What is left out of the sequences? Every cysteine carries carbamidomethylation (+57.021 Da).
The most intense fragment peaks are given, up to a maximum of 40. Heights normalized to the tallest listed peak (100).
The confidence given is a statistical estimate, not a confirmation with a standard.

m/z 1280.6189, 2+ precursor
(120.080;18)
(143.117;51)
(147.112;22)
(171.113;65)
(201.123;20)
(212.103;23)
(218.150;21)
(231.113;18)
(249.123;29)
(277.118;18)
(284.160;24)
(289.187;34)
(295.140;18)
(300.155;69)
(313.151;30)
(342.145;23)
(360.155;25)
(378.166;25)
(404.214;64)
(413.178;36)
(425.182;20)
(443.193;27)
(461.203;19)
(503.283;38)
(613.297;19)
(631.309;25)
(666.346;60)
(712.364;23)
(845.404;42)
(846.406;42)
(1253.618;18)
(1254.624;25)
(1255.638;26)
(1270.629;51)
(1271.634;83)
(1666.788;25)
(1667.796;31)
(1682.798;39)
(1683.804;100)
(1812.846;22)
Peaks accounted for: 120.080 [Imm-F]; 143.117 [a2]; 147.112 [y1]; 171.113 [b2]; 201.123 [y2-NH3]; 212.103 [PN internal]; 218.150 [y2]; 231.113 [FT-H2O internal]; 249.123 [FT internal]; 277.118 [EF internal]; 289.187 [y3]; 300.155 [b3]; 360.155 [EFT-H2O internal]; 378.166 [EFT internal]; 404.214 [y4]; 413.178 [PNSN internal]; 503.283 [y5]; 631.309 [b6-H2O]; 666.346 [y6]; 1254.624 [y11-NH3]; 1666.788 [y15-NH3]; 1667.796 [y15-NH3 13C]
Proposed sequence: GIEFTTVEPNSNLN(deam)TLYYVDAAK
Match probability: 50%
Lower-ranked matches: GIEFTTVEPNSN(deam)LNTLYYVDAAK (20%); GIEFTTVEPN(deam)SNLNTLYYVDAAK (5%)
The doubt is over which residue is modified.
Neutral mass: 2559.223 Da

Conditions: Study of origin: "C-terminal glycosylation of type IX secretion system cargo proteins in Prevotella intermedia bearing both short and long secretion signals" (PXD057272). The sample under study is from Prevotella intermedia ATCC 25611 = DSM 20706. Sample details: strain: ATCC 25611; medium: brain-heart infusion and tryptic soy broth with hemin, vitamin K and cysteine; time: 24 h growth. The proteins underwent trypsin digestion. Mass spectrometer: Orbitrap Fusion Lumos.